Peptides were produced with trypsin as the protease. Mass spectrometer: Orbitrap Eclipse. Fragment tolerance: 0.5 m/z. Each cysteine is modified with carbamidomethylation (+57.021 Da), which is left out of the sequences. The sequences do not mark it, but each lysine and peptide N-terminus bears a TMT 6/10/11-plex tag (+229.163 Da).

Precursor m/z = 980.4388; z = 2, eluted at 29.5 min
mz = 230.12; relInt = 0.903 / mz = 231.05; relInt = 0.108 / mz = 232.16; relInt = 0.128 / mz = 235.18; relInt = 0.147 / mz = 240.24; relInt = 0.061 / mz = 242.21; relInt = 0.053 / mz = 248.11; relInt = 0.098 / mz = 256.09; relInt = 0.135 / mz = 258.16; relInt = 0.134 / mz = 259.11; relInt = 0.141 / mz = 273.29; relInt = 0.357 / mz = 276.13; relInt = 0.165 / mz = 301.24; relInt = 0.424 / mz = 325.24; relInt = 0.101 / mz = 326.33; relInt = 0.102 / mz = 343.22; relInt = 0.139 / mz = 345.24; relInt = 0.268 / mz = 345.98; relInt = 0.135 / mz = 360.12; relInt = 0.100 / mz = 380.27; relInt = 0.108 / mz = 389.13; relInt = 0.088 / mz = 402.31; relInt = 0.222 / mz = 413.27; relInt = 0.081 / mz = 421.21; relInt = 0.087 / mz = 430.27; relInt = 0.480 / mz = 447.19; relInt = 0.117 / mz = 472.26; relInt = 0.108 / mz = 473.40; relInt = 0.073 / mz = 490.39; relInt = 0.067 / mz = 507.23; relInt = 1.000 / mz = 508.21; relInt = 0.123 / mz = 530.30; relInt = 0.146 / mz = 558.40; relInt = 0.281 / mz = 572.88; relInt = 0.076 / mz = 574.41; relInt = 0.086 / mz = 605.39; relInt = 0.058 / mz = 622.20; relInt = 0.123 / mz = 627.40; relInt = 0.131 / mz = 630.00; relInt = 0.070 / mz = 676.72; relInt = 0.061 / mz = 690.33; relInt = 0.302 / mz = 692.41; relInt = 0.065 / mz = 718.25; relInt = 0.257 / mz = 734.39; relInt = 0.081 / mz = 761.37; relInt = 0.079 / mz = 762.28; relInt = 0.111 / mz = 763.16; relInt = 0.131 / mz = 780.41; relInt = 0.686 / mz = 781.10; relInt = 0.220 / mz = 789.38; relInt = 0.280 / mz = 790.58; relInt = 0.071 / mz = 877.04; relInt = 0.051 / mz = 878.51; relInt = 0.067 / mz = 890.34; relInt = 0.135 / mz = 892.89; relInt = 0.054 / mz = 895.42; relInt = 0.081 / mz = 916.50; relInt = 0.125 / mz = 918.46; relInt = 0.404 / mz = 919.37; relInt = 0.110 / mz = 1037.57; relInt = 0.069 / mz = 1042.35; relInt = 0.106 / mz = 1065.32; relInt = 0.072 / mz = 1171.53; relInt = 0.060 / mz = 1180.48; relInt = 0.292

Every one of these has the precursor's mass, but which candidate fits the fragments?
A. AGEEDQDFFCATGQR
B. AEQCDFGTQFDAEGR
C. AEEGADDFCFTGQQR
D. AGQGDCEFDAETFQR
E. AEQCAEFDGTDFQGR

AEQCAEFDGTDFQGR (E). A count of matched b and y ions gives 3 for A, 8 for B, 2 for C, 2 for D and 16 for E.

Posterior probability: 0.99
Labelled peaks: 232.16 (y2); 273.29 (a1); 301.24 (b1); 343.22 (y3-NH3); 360.12 (y3); 402.31 (a2); 430.27 (b2); 490.39 (y4-NH3); 507.23 (y4); 508.21 (y4 13C); 530.30 (a3); 558.40 (b3); 605.39 (y5-NH3); 622.20 (y5 or y11^2); 690.33 (a4); 718.25 (b4); 761.37 (a5); 780.41 (y7); 789.38 (b5); 790.58 (b5 13C); 878.51 (y8-NH3); 895.42 (y8); 918.46 (b6); 919.37 (b6 13C); 1037.57 (a7); 1042.35 (y9); 1171.53 (y10); 1180.48 (b8)